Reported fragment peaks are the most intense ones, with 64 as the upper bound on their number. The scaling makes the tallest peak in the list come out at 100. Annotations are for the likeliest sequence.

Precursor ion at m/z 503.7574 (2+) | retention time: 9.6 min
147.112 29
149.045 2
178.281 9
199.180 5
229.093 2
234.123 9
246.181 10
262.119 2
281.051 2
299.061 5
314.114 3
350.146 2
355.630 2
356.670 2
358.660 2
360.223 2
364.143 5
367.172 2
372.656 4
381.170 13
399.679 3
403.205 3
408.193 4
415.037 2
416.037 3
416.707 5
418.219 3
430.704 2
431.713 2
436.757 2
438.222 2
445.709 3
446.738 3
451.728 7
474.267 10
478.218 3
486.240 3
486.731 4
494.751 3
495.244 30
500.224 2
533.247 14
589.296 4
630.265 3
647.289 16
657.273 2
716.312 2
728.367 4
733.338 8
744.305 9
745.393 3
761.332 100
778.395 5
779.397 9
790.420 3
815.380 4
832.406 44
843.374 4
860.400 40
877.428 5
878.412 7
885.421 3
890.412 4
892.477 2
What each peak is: y1 at 147.11; int NN at 229.09; a2 at 234.12; y2 at 246.18; b2 at 262.12; y3 at 360.22; b6-NH3++ at 372.66; b6++ at 381.17; b3 at 418.22; b7++ at 430.70; y7-NH3++ at 438.22; y7++ at 446.74; y4 at 474.27; p-H2O++ at 494.75; p-NH3++ at 495.24; int RDNN at 500.22; b4 at 533.25; y5 at 589.30; b5-NH3 at 630.27; b5 at 647.29; y6-NH3 at 728.37; a6 at 733.34; b6-NH3 at 744.31; y6 at 745.39; b6 at 761.33; a7 at 832.41; b7-NH3 at 843.37; b7 at 860.40
Peptide: NFRDNNVK (confidence 99%)
Modified residues: none
Formula: C42H67N15O14
Mass error: +1.0 ppm
Backbone bonds with an ion: 7 of 7
Observed mass: 1005.500 Da
Stretches of unproven order: none

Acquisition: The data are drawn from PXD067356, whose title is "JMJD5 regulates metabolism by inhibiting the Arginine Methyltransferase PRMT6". Organisms in this study: Homo sapiens and Mus musculus. The sample: genotype: JMJD5 wild type. enzyme=trypsin. Which instrument and fragmentation? Orbitrap Fusion Lumos and HCD.